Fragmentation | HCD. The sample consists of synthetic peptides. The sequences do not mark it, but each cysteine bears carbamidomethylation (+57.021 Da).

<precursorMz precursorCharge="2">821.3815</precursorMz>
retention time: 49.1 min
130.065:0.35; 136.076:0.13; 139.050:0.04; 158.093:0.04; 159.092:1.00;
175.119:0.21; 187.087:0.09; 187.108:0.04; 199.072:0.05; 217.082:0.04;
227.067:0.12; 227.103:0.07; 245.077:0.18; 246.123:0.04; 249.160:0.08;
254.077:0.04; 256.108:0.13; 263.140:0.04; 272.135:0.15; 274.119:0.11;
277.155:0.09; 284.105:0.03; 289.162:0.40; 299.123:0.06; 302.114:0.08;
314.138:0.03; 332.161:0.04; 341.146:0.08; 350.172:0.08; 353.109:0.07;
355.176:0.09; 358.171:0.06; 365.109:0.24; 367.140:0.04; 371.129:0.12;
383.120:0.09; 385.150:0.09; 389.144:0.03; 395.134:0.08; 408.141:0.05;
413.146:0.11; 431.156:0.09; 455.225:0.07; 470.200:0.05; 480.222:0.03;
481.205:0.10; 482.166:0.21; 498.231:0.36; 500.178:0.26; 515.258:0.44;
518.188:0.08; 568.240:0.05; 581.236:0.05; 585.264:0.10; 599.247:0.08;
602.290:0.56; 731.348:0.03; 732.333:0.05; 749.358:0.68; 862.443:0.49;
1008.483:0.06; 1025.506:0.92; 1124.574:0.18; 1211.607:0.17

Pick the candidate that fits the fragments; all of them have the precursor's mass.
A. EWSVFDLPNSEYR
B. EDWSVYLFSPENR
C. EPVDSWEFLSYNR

B, sequence EDWSVYLFSPENR.

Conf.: secure, 99%
Peaks accounted for: imm Y = 136.076; y1-NH3 = 158.093; imm W = 159.092; y1 = 175.119; SV internal = 187.108; a2 = 217.082; b2-H2O = 227.067; PE internal = 227.103; b2 = 245.077; WS-CO internal = 246.123; YL-CO internal = 249.160; WS-H2O internal = 256.108; VY internal = 263.140; y2-NH3 = 272.135; WS internal = 274.119; YL internal = 277.155; y2 = 289.162; DW internal = 302.114; FSP internal = 332.161; PEN internal = 341.146; SVY internal = 350.172; DWS internal = 389.144; b3-H2O = 413.146; b3 = 431.156; y4-NH3 = 498.231; b4-H2O = 500.178; y4 = 515.258; b4 = 518.188; y5-NH3 = 585.264; b5-H2O = 599.247; y5 = 602.290; y6-H2O = 731.348; y6-NH3 = 732.333; y6 = 749.358; y7 = 862.443; y8-NH3 = 1008.483; y8 = 1025.506; y9 = 1124.574; y10 = 1211.607